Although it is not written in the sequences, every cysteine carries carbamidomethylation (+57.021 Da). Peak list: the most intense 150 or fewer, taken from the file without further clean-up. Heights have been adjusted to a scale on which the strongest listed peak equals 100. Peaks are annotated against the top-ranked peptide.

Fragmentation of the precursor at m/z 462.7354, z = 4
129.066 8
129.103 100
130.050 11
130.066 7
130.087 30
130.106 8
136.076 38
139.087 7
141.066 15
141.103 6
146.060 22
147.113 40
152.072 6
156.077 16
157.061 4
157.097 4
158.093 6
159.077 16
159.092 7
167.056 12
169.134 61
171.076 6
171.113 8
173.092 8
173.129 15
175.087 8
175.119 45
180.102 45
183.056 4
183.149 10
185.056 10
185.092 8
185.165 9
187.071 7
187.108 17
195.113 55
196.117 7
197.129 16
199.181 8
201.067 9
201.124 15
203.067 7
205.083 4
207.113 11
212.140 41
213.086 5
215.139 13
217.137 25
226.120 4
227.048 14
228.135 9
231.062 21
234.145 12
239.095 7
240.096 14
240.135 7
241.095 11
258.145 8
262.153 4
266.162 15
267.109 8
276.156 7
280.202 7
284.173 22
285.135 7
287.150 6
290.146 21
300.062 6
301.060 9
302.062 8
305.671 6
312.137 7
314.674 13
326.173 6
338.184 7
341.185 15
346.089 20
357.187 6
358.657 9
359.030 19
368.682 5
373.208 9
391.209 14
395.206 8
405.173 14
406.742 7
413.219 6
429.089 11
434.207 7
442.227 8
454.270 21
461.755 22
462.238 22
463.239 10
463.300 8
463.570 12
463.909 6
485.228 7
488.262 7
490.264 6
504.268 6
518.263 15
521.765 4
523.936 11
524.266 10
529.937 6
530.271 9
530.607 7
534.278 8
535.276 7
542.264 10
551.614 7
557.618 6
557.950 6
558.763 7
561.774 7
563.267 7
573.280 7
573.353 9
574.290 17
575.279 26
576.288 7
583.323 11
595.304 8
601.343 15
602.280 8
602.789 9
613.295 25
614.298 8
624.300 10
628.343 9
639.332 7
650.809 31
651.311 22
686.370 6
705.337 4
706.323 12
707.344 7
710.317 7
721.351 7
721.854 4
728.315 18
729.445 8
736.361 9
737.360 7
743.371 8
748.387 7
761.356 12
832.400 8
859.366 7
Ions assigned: y1-H2O 129.10 | y1-NH3 130.09 | y1 147.11 | b2-CH4SO 197.13 | y3++ 207.11 | y2-H2O 266.16 | y2 284.17 | b5++ 326.17 | y3-H2O 395.21 | y3 413.22 | y8-H2O++ 485.23 | y13+++ 529.94 | y13+++ isotope 530.27 | y13+++ 2nd isotope 530.61 | y4 542.26 | y5 613.30 | y5 isotope 614.30 | y6-H2O 710.32 | y6 728.32 | b6 748.39 | y7 859.37
Top candidate: LM[+15.9949]SFRPIKMDAQ[+0.9840]EHK
Assignment confidence: weak
Next best: LMSFRP[+15.9949]IKMDAQ[+0.9840]EHK (very weak); LMSFRPIKM[+15.9949]DAQ[+0.9840]EHK (very weak)
Protein match: Beta-crystallin B1 (CRYBB1, P53674)

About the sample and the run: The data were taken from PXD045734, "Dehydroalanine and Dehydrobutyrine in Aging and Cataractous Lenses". This sample is of Homo sapiens origin. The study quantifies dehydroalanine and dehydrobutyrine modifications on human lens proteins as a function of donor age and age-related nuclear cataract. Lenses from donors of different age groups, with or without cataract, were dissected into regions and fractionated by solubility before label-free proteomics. Lens regions homogenized and split into water-soluble, urea-soluble and urea-insoluble fractions; reduced, alkylated, trypsin-digested, STAGE-tip cleaned; nanoLC C18 90-min gradient, Q Exactive Plus, data-dependent HCD MS/MS. The sample: material: lens fiber cells; extract: urea-insoluble fraction; lens region: cortex. The proteins had been digested by trypsin. Dissociation method: HCD.